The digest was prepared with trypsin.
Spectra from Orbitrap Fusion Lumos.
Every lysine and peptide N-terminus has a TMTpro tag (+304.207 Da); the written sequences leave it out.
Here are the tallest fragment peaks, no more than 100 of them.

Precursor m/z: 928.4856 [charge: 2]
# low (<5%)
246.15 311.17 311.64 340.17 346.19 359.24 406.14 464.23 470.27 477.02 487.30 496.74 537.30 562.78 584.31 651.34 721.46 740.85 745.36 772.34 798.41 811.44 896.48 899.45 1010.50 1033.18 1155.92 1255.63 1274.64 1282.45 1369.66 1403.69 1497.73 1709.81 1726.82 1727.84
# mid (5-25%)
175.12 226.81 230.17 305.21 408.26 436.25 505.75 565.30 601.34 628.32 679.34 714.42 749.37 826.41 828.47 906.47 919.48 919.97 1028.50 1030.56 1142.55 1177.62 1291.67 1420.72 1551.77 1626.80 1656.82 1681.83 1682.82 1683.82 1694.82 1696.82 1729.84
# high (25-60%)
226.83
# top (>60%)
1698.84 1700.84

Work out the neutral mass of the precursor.
1854.957 Da [(m/z − 1.00728) × 2].

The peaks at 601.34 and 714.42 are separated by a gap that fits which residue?
Measured gap 113.08 versus residue mass 113.08: a match to leucine or isoleucine (L/I).

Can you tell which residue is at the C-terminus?
Residue: arginine (R).

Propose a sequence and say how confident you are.
MENFTTNLNQLAR (0.99)

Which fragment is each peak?
175.12 is y1; 246.15 is y2; 305.21 is tag ion; 359.24 is y3; 408.26 is a1; 436.25 is b1; 470.27 is y4-NH3; 487.30 is y4; 537.30 is a2; 565.30 is b2; 584.31 is y5-NH3; 601.34 is y5; 651.34 is a3; 679.34 is b3; 714.42 is y6; 798.41 is a4; 811.44 is y7-NH3; 826.41 is b4; 828.47 is y7; 919.48 is prec-H2O++; 919.97 is prec-NH3++; 1028.50 is b6; 1030.56 is y9; 1142.55 is b7; 1177.62 is y10; 1255.63 is b8; 1274.64 is y11-NH3; 1291.67 is y11; 1369.66 is b9; 1403.69 is y12-NH3; 1420.72 is y12; 1497.73 is b10